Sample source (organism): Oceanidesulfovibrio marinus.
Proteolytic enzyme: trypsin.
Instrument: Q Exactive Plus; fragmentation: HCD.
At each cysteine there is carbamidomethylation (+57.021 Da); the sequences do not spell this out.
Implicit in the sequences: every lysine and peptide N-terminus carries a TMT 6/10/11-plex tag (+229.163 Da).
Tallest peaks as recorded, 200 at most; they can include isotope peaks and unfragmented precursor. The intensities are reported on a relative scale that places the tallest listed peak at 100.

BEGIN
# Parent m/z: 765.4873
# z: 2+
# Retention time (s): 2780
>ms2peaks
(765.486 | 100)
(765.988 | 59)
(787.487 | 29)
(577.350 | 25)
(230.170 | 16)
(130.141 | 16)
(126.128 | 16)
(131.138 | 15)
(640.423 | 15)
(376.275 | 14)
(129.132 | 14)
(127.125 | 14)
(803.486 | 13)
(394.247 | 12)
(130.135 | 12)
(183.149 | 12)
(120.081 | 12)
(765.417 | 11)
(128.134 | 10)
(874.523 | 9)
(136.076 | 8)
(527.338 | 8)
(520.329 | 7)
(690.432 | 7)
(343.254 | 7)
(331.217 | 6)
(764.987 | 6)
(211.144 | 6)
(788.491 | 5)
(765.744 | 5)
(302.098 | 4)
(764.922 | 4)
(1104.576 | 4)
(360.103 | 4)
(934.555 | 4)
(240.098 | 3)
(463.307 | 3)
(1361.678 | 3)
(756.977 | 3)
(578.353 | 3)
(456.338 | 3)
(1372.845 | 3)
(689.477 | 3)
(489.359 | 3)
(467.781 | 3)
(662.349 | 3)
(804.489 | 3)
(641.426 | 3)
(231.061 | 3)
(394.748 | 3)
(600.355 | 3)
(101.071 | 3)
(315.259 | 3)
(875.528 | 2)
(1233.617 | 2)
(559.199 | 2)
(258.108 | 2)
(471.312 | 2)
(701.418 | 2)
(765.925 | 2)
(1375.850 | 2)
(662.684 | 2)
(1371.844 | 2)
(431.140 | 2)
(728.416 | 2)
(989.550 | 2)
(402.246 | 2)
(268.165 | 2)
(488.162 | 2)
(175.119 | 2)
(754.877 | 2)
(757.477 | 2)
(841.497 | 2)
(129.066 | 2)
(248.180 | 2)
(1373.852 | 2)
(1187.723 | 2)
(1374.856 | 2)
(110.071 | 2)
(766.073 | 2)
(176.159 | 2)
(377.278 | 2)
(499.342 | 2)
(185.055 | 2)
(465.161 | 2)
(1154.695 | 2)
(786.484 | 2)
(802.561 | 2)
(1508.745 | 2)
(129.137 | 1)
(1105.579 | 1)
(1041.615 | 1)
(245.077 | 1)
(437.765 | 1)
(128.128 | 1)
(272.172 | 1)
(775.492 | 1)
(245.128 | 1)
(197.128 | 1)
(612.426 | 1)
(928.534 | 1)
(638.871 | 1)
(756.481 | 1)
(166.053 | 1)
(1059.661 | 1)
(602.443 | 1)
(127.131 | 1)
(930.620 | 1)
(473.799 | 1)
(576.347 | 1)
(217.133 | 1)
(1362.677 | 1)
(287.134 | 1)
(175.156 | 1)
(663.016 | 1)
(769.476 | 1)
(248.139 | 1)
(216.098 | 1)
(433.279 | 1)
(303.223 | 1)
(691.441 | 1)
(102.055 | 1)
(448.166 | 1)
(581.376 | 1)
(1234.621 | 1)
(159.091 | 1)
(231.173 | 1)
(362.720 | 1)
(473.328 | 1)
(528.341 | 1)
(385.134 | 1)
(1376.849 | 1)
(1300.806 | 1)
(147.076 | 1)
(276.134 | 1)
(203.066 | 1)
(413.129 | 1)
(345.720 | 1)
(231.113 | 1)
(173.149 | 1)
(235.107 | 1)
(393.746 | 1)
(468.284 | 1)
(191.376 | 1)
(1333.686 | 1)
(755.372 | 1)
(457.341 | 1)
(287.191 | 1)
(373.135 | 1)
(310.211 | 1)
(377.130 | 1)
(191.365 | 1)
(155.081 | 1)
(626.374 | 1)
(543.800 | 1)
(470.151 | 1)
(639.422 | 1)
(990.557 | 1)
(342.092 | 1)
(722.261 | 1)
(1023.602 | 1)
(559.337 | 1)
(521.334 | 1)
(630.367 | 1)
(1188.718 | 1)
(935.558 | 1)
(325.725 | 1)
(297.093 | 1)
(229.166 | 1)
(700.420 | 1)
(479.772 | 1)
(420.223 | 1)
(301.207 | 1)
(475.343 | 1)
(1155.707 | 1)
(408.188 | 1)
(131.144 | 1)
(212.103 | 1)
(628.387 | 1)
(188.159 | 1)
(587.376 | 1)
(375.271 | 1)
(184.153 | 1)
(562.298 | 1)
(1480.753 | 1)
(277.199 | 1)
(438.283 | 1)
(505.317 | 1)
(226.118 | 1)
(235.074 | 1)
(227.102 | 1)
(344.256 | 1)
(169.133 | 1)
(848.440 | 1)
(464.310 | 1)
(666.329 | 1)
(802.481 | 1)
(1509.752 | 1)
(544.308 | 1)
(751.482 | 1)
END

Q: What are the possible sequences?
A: LQEQLSLLK - near certain

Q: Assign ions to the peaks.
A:
101.071 Imm-Q
102.055 Imm-E
126.128 reporter ion
127.125 reporter ion
127.131 reporter ion
128.128 reporter ion
128.134 reporter ion
129.132 reporter ion
129.137 reporter ion
130.135 reporter ion
130.141 reporter ion
131.138 reporter ion
131.144 reporter ion
230.170 cleaved tag
231.173 cleaved tag iso1
315.259 a1
343.254 b1
344.256 b1 iso1
376.275 y1
377.278 y1 iso1
471.312 b2
489.359 y2
600.355 b3
602.443 y3
689.477 y4
700.420 a4
728.416 b4
756.481 parent-H2O(2+)
756.977 parent-NH3(2+)
757.477 parent-NH3(2+) iso1
765.486 parent(2+)
765.988 parent(2+) iso1
802.561 y5
841.497 b5
928.534 b6
930.620 y6
1023.602 b7-H2O
1041.615 b7
1059.661 y7
1154.695 b8
1155.707 b8 iso1
1187.723 y8
1188.718 y8 iso1

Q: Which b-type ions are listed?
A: b1, b2, b3, b4, b5, b6, b7 and b8.

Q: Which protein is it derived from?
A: histidine kinase (E8L03_15280, A0ABX6NJK1), residues 168 to 176; it is shared, with other genes numbering 1.

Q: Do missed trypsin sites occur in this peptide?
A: No.

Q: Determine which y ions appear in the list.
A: y1, y2, y3, y4, y5, y6, y7 and y8.